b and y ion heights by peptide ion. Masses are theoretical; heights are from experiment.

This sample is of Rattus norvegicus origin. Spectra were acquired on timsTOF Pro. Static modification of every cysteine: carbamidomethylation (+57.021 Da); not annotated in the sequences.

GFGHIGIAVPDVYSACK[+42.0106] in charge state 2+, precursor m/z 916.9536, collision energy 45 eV
349.15; 12.7 = y2
399.18; 39.9 = b4
507.22; 74.2 = y4
512.26; 99.1 = b5
569.28; 35.2 = b6
670.29; 64.3 = y5
682.37; 81.2 = b7
753.40; 19.7 = b8
769.35; 31.0 = y6
852.47; 78.4 = b9
884.38; 24.4 = y7
981.43; 100.0 = y8
1064.55; 26.3 = b11
1080.50; 15.0 = y9
1151.54; 6.1 = y10
1264.62; 21.1 = y11
1321.65; 22.1 = y12
1326.68; 5.2 = b13
1434.73; 10.3 = y13

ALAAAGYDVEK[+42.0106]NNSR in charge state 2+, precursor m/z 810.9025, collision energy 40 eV
256.17; 75.8 = b3
262.15; 98.4 = y2
327.20; 74.2 = b4
376.19; 63.7 = y3
398.24; 60.5 = b5
455.26; 67.7 = b6
490.24; 43.6 = y4
618.32; 58.9 = b7
660.34; 100.0 = y5
733.35; 63.7 = b8
789.38; 63.7 = y6
832.42; 54.8 = b9
888.45; 73.4 = y7
961.46; 26.6 = b10
1003.48; 84.7 = y8
1131.57; 47.6 = b11
1166.54; 50.8 = y9
1223.57; 74.2 = y10
1294.60; 57.3 = y11
1359.65; 27.4 = b13
1365.64; 21.8 = y12

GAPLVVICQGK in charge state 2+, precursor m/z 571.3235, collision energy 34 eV
226.12; 19.0 = b3
332.19; 13.0 = y3
339.20; 16.5 = b4
438.27; 11.1 = b5
492.22; 40.0 = y4
537.34; 12.8 = b6
605.31; 47.0 = y5
704.38; 100.0 = y6
803.44; 69.4 = y7
810.45; 4.9 = b8
916.53; 26.3 = y8
1013.58; 10.7 = y9

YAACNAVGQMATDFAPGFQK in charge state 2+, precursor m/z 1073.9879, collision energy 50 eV
235.11; 51.2 = b2
306.14; 51.7 = b3
466.18; 27.6 = b4
479.26; 26.4 = y4
576.31; 100.0 = y5
580.22; 40.2 = b5
647.35; 12.6 = y6
651.26; 64.9 = b6
750.32; 47.1 = b7
794.42; 25.3 = y7
909.45; 17.8 = y8
1010.49; 29.3 = y9
1066.44; 27.6 = b10
1081.53; 30.5 = y10
1212.57; 51.2 = y11
1353.56; 6.3 = b13
1397.65; 34.5 = y13
1496.72; 13.2 = y14
1571.66; 16.1 = b15
1681.80; 14.4 = y16

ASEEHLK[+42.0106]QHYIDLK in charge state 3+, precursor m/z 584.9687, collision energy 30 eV
260.20; 21.2 = y2
288.12; 9.0 = b3
375.22; 13.6 = y3
394.72; 9.1 = y6++
417.16; 11.1 = b4
419.21; 7.3 = b7++
483.24; 7.0 = b8++
488.31; 9.1 = y4
543.80; 4.7 = y8++
551.77; 17.8 = b9++
554.22; 11.4 = b5
600.34; 15.1 = y9++
633.30; 14.2 = b10++
651.37; 18.4 = y5
667.30; 18.5 = b6
668.87; 24.6 = y10++
689.84; 6.4 = b11++
733.39; 16.1 = y11++
747.35; 100.0 = b12++
788.43; 11.1 = y6
797.91; 18.5 = y12++
803.90; 7.4 = b13++
837.41; 9.9 = b7
841.43; 15.8 = y13++
916.49; 0.7 = y7
965.47; 7.5 = b8
1086.59; 8.2 = y8
1102.53; 1.1 = b9
1199.68; 2.5 = y9
1336.74; 4.2 = y10

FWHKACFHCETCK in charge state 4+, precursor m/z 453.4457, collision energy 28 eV
408.19; 40.1 = y3
471.21; 23.0 = b3
491.20; 36.4 = y7++
537.23; 38.5 = y4
571.21; 43.3 = y8++
606.73; 47.1 = y9++
637.77; 27.8 = b9++
670.78; 40.6 = y10++
697.26; 100.0 = y5
702.29; 30.0 = b10++
739.31; 44.4 = y11++
830.38; 34.2 = b6
834.32; 44.4 = y6
1212.46; 32.6 = y9

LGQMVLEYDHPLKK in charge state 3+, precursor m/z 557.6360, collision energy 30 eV
299.17; 26.5 = b3
430.21; 72.7 = b4
485.34; 70.5 = y4
515.27; 74.2 = y8++
529.28; 69.7 = b5
621.35; 66.7 = y10++
622.40; 15.9 = y5
642.36; 45.5 = b6
686.87; 66.7 = y11++
750.90; 100.0 = y12++
779.41; 38.6 = y13++
1029.54; 47.0 = y8